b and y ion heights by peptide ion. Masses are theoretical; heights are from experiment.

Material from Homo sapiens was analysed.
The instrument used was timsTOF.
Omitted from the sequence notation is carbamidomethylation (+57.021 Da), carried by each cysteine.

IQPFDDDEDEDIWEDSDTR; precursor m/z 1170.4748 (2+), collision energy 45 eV
391.1936=8398 y3
478.2256=9467 y4
593.2526=9999 y5
601.2980=9867 b5
722.2952=9867 y6
1319.4910=4934 b11

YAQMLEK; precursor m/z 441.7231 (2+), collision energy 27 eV
235.1077=6064 b2
276.1554=8451 y2
389.2395=7162 y3
520.2800=9999 y4
607.2908=6581 b5
648.3385=7094 y5
719.3756=3484 y6
736.3334=4194 b6

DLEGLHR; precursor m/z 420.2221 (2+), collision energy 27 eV
229.1183=1959 b2
312.1779=1418 y2
358.1609=1131 b3
415.1823=1368 b4
425.2619=1368 y3
482.2834=7197 y4
611.3260=9999 y5
724.4100=1250 y6

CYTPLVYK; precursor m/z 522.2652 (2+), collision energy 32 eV
310.1761=3825 y2
324.1013=8212 b2
409.2445=9999 y3
425.1489=8212 b3
522.3286=1734 y4
619.3813=5205 y5
635.2858=2500 b5
720.4291=6835 y6
734.3542=1837 b6
883.4924=1582 y7
897.4175=2907 b7

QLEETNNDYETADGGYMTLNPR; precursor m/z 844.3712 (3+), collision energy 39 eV
242.1499=1940 b2
272.1717=2837 y2
371.1925=4216 b3
386.2146=6005 y3
499.2987=1604 y4
500.2351=3806 b4
597.7822=6606 y11++
600.3464=3657 y5
601.2828=1716 b5
715.3257=2126 b6
731.3868=9999 y6
829.3687=2164 b7
894.4502=3359 y7
944.3956=4477 b8
951.4717=2873 y8
1008.4931=1903 y9
1016.4393=3469 y18++
1107.4589=1157 b9
1123.5200=2873 y10
1194.5571=746 y11
1236.5015=1791 b10
1295.6049=1791 y12
1337.5492=858 b11
1523.6133=1567 b13
1637.6561=1455 b15

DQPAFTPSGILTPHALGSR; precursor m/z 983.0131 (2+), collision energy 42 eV
319.1725=9999 y3
412.1827=5825 b4
559.2511=4348 b5
660.2988=8608 b6
737.4053=6347 y7
838.4530=5219 y8
951.5370=8954 y9
1014.4891=6000 b10
1121.6426=2868 y11
1305.7274=9389 y13
1406.7750=2347 y14
1553.8435=4870 y15
1624.8806=3913 y16

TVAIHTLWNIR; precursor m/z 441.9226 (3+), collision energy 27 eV
351.2083=1433 y5++
385.2445=4267 b4
401.7321=1300 y6++
402.2459=3899 y3
461.7609=3767 b8++
470.2616=4233 y7++
518.7823=4299 b9++
522.3035=2033 b5
562.3222=5434 y9++
588.3253=9999 y4
611.8564=1100 y10++
701.4093=6767 y5
802.4570=6899 y6
922.5145=933 b8
939.5159=4233 y7
1052.6000=1367 y8

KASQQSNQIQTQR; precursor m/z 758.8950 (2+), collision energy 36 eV
303.1775=9999 y2
404.2252=6147 y3
532.2838=4079 y4
630.3206=5517 b6
645.3679=6147 y5
773.4265=4079 y6
887.4694=5346 y7
974.5014=2126 y8
985.5062=4426 b9
1102.5599=2012 y9

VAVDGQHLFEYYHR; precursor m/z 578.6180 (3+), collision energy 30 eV
270.1812=1061 b3
312.1779=3288 y2
385.2082=1181 b4
410.7192=1793 b8++
475.2412=2257 y3
514.2534=1554 y7++
582.7829=4528 y8++
638.3045=3781 y4
646.8122=1539 y9++
675.3229=6889 y10++
707.3471=1151 b7
732.8364=6215 y11++
767.3471=2929 y5
780.3675=1061 b13++
782.3706=9506 y12++
817.8892=9999 y13++
820.4312=897 b8
914.4155=2795 y6
967.4996=732 b9
1027.4996=3379 y7
1164.5585=1271 y8
1464.6655=658 y11

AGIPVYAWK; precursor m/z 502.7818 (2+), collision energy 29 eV
333.1921=1640 y2
339.2027=304 b4
404.2292=1243 y3
567.2925=6054 y4
666.3610=1944 y5
672.3715=391 b7
763.4138=9999 y6
876.4978=469 y7
933.5193=323 y8

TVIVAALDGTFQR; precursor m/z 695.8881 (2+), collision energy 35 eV
314.2074=2344 b3
413.2758=3535 b4
450.2459=1455 y3
484.3130=1474 b5
551.2936=2282 y4
555.3501=808 b6
608.3151=2788 y5
668.4341=2101 b7
723.3420=3435 y6
783.4611=707 b8
836.4261=4021 y7
907.4632=7758 y8
978.5003=9999 y9
1077.5687=3413 y10
1190.6528=3252 y11
1289.7212=929 y12

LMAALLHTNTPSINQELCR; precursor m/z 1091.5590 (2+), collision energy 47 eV
500.2901=6020 b5
613.3742=9999 b6
750.4331=4838 b7
819.3777=4946 y6
851.4808=6235 b8
1066.5714=8280 b10
1116.5466=5161 y9
1331.6372=6127 y11
1569.7438=4624 y13